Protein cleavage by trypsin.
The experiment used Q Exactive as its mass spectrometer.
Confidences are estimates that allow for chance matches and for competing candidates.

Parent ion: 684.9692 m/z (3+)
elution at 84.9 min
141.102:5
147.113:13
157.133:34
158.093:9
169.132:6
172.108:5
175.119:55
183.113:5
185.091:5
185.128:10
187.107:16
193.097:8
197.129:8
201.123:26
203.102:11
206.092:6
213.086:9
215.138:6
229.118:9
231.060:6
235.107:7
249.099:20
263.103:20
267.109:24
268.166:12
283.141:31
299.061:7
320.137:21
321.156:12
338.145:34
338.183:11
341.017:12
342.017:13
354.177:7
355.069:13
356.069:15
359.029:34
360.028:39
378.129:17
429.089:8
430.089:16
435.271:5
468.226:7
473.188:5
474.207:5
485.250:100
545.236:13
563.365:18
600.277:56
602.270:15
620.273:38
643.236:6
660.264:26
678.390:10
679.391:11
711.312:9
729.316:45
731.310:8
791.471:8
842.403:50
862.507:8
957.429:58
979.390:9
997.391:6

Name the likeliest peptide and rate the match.
EHAPGQFDDVDLEDFYR (prob. 99%)

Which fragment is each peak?
175.119 y1, 338.183 y2, 485.250 y3, 600.277 y4, 729.316 y5, 842.403 y6, 957.429 y7, 267.109 b2, 338.145 b3, 620.273 b6, 997.391 b9, 158.093 y1-NH3, 321.156 y2-NH3, 468.226 y3-NH3, 711.312 y5-H2O, 249.099 b2-H2O, 320.137 b3-H2O, 474.207 b5-H2O, 602.270 b6-H2O, 979.390 b9-H2O, 201.123 int DL-CO, 229.118 int DL, 231.060 int DD, 235.107 int FD-CO, 263.103 int FD, 283.141 int PGQ, 354.177 int APGQ, 378.129 int FDD, 473.188 int DLED, 545.236 int PGQFD, 660.264 int PGQFDD

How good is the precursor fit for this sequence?
Theory gives m/z 684.9693; the error is then -0.2 ppm.

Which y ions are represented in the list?
y1, y2, y3, y4, y5, y6 and y7.

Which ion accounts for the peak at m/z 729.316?
At m/z 729.316 the ion is y5, which denotes the last 5 residues (EDFYR), charge 1+.

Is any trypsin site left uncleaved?
Missed cleavages: none.